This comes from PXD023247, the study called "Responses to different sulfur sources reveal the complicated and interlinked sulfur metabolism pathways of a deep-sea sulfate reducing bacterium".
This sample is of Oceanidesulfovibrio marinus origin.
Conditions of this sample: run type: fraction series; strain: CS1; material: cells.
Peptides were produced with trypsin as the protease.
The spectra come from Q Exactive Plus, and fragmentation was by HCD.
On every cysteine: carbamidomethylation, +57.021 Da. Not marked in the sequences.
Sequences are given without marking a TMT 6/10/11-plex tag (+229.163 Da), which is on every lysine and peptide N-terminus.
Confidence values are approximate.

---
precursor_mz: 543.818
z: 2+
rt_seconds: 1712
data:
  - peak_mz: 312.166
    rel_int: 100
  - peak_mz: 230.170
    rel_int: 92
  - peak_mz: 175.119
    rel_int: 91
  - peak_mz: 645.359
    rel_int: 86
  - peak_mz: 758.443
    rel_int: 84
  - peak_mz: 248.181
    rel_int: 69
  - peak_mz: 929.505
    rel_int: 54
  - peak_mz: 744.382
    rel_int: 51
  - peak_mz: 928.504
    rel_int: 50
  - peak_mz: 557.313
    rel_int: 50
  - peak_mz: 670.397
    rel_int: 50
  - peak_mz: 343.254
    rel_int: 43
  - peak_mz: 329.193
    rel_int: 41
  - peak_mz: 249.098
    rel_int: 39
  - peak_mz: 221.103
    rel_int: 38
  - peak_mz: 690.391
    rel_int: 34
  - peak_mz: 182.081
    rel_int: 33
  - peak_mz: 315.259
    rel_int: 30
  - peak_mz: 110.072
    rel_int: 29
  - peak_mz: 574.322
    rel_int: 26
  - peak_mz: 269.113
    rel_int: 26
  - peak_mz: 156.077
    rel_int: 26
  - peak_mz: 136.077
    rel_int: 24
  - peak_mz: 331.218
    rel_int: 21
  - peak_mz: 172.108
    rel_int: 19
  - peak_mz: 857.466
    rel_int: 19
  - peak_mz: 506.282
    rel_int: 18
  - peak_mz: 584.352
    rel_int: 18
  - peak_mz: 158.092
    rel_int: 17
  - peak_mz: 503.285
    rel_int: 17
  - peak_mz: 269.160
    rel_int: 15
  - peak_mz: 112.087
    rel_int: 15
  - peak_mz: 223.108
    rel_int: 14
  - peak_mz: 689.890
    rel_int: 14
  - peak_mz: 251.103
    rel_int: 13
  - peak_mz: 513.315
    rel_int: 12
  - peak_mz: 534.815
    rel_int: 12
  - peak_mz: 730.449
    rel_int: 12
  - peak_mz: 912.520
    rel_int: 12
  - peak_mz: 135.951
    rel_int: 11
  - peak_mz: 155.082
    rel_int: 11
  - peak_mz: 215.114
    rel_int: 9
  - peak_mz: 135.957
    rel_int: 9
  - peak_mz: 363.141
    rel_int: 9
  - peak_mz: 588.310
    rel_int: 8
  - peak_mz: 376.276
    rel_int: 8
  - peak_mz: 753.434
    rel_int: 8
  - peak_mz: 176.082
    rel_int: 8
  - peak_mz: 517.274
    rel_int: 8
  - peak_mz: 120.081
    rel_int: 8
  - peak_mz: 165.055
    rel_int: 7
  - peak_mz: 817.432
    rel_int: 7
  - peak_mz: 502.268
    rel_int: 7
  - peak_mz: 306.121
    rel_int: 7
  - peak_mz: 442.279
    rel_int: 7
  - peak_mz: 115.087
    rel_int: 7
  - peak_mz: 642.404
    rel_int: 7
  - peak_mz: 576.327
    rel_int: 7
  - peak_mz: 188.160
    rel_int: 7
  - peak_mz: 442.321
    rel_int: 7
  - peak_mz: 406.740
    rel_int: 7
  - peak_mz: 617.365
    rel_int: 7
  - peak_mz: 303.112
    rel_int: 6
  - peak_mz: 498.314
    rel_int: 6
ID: LCAALPGR
Chance of being right: 99%
PTMs: only the fixed ones
Molecular formula: C44[13C]4H84N13[15N]O12S
Calculated monoisotopic mass: 1085.6218 Da
Intensity explained: 50%
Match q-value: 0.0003
Source protein: 1-(5-phosphoribosyl)-5-[(5-phosphoribosylamino)methylideneamino] imidazole-4-carboxamide isomerase (hisA, A0A6P1ZFK2)
Species: Oceanidesulfovibrio marinus
Fragment annotation:
ion	m/z
y3-NH3+	312.166
whole tag	230.170
y1+	175.119
b4+	645.359
b5+	758.443
y7+	744.382
b1+	343.254
y3+	329.193
a1+	315.259
b3+	574.322
y6+	584.352
y1-NH3+	158.092
b2+	503.285
imm. R-NH3	112.087
y5+	513.315
precursor-H2O++	534.815
a5+	730.449
b7+	912.520
internal PG	155.082
y2-NH3+	215.114
y4+	442.279
a4+	617.365
internal CAA	303.112